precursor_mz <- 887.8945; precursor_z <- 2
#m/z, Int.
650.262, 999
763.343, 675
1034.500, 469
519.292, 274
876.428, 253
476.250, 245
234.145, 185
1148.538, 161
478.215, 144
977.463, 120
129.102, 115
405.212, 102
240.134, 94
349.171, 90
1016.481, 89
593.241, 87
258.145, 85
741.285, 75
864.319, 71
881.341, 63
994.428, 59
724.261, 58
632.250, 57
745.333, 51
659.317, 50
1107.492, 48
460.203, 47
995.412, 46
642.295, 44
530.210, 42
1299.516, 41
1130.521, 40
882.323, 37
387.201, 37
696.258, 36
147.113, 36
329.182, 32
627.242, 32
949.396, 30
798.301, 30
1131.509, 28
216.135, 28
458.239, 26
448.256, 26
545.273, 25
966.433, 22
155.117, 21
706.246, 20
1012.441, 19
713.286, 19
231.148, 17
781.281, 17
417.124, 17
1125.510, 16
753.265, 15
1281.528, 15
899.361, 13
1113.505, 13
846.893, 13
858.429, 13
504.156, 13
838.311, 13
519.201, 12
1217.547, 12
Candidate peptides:
  KEFAC[+47.9847]NGTIIGDEDSK	highly likely
PTMs: trioxidation on C5 | Monoisotopic mass: 1773.7727 Da | Intensity explained: 86% | Backbone bonds with an ion: 14 of 15 | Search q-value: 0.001 | Protein's organism: Sordaria macrospora | Residues whose order the peaks leave open: K1-E2
Labelled peaks: y(6)+ 650.262, y(7)+ 763.343, y(10)+ 1034.500, y(8)+ 876.428, b(4)+ 476.250, y(2)+ 234.145, y(11)+ 1148.538, y(4)+ 478.215, y(9)+ 977.463, y(1)-H2O+ 129.102, b(3)+ 405.212, b(2)-H2O+ 240.134, y(3)+ 349.171, y(10)-H2O+ 1016.481, y(5)+ 593.241, b(2)+ 258.145, b(6)+ 741.285, b(8)-H2O+ 881.341, b(9)-H2O+ 994.428, b(6)-NH3+ 724.261, y(6)-H2O+ 632.250, y(7)-H2O+ 745.333, y(4)-H2O+ 460.203, b(9)-NH3+ 995.412, y(12)+ 1299.516, y(11)-H2O+ 1130.521, b(8)-NH3+ 882.323, b(3)-H2O+ 387.201, y(1)+ 147.113, b(5)+ 627.242, b(7)+ 798.301, y(11)-NH3+ 1131.509, y(2)-H2O+ 216.135, b(4)-H2O+ 458.239, a(4)+ 448.256, b(9)+ 1012.441, a(6)+ 713.286, b(7)-NH3+ 781.281, internal-GDED 417.124, b(10)+ 1125.510, y(12)-H2O+ 1281.528, b(8)+ 899.361, y(8)-H2O+ 858.429

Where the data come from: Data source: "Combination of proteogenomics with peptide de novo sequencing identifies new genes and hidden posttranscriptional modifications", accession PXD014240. The material is from Sordaria macrospora. The sample: strain: R19027 (wild type); genotype: wild type; genome: PRJNA391581; material: mycelium; time: 7 days; medium: BMM liquid medium; method: trypsin digestion, pH 8. Protease: trypsin.